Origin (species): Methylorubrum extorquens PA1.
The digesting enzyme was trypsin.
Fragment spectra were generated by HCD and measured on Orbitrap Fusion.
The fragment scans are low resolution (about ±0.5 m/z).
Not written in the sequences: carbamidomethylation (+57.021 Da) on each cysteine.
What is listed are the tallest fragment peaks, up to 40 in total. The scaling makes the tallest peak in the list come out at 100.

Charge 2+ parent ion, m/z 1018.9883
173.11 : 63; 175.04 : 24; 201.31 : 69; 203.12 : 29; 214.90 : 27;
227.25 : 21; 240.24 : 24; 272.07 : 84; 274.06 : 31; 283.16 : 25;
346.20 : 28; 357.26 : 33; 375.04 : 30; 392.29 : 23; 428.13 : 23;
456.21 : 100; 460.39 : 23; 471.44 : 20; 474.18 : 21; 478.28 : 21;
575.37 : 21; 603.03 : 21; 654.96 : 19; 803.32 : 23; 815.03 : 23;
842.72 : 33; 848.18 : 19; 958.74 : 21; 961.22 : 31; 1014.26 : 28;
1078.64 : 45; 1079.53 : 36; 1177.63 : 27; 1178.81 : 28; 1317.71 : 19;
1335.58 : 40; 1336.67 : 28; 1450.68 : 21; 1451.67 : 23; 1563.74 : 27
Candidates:
1. TVAMALDGTVCDLDDTIAR [99%]
Modifications: only the fixed ones; Matched intensity: 56%; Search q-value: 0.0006; Taxon: Methylorubrum extorquens; Order not fixed by the main ion series: T1-V2, M4-A5, G8-T9, C11-D12, L13-D14, T16-A18
Fragment ions:
| m/z | ion |
|---|---|
| 173.11 | a2 |
| 175.04 | y1 |
| 201.31 | b2 |
| 272.07 | b3 |
| 456.21 | b5-H2O |
| 460.39 | y4 |
| 474.18 | b5 |
| 575.37 | y5 |
| 803.32 | y7 |
| 1078.64 | y9 |
| 1079.53 | y9 13C |
| 1177.63 | y10 |
| 1317.71 | y12-H2O |
| 1335.58 | y12 |
| 1336.67 | y12 13C |
| 1450.68 | y13 |
| 1451.67 | y13 13C |
| 1563.74 | y14 |